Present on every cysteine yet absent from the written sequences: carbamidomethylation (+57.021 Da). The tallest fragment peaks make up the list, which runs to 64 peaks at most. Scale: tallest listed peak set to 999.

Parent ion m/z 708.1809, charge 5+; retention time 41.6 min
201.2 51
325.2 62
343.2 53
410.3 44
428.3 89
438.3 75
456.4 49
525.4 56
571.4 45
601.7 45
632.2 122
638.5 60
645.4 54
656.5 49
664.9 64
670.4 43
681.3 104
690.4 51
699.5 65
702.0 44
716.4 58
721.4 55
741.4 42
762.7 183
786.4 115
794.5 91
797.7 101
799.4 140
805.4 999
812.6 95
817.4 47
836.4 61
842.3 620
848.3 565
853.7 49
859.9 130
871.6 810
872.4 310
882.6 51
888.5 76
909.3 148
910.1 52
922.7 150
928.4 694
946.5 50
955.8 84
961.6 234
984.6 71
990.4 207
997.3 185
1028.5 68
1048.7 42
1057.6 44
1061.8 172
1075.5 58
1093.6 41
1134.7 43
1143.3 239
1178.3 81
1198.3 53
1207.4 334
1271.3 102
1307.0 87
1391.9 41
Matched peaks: 410.3 y4-H2O | 428.3 y4 | 438.3 b5-H2O | 456.4 b5 | 638.5 b7-H2O | 656.5 b7 | 762.7 y20+++ | 786.4 y21+++ | 794.5 b9-H2O | 797.7 y14++ | 799.4 b17-H2O++ or y22-H2O+++ | 805.4 y22+++ | 812.6 b9 | 848.3 y23+++ | 871.6 y24+++ | 888.5 y8 | 909.3 y25+++ | 928.4 y26+++ | 961.6 y17++ | 990.4 y28+++ | 997.3 y18++ | 1061.8 y19++ | 1143.3 y20++ | 1198.3 y22-H2O++ | 1207.4 y22++ | 1271.3 y23++ | 1307.0 y24++ | 1391.9 y26++
Best candidate: ISIAALSVGLAQGAYEAAKEYAGEREQFGKPIAK
Assignment confidence: confident
Monoisotopic mass: 3535.8675 Da
Observed mass: 3535.868 Da
Residues whose order the peaks leave open: I1-A5, A18-E20, Y21-E26, Q27-K30, P31-K34

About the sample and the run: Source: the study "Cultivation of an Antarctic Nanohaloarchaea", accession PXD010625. Experimental condition: run type: fraction series; organism: Candidatus Nanohaloarchaeum antarcticus with Halorubrum lacusprofundi (enrichment co-culture); material: cells (whole cell protein extract); extract: SDS-PAGE gel slice, in-gel trypsin digest; fraction: gel slice 52-95 kDa. The proteins had been digested by trypsin. The data come from Orbitrap Fusion Lumos. Expect fragment mass errors of up to 0.5 m/z.